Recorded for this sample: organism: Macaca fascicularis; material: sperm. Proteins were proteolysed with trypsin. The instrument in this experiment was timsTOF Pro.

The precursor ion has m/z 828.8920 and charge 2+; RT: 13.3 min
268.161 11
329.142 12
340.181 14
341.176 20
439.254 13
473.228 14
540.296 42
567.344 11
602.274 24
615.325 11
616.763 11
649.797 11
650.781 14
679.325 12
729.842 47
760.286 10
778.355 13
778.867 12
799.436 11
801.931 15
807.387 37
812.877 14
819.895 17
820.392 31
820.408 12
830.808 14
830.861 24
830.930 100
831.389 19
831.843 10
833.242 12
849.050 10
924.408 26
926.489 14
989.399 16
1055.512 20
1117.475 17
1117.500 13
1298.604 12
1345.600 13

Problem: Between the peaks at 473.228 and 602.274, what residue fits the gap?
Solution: The gap amounts to 129.046; the matching residue is glutamate (E) at residue mass 129.043.

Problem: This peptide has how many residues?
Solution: 14 amino acid residues.

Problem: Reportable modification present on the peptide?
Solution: No, none.

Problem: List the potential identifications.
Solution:
#1 TPLLDKEEEENPDK 0.99

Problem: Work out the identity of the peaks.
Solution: 473.23 [y4], 602.27 [y5], 989.40 [y8], 1117.50 [y9], 616.76 [y10^2], 1345.60 [y11], 729.84 [y12^2], 540.30 [b5], 926.49 [b8], 1055.51 [b9], 1298.60 [b11], 649.80 [b11^2], 341.18 [y3-H2O], 819.90 [prec-H2O^2], 820.39 [prec-NH3^2], 439.25 [int. PLLD], 567.34 [int. PLLDK]

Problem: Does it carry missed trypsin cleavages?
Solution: The missed-cleavage count is 1, with no cut after K6.

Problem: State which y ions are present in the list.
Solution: y4, y5, y8, y9, y10, y11 and y12.

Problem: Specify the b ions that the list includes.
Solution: b5, b8, b9 and b11.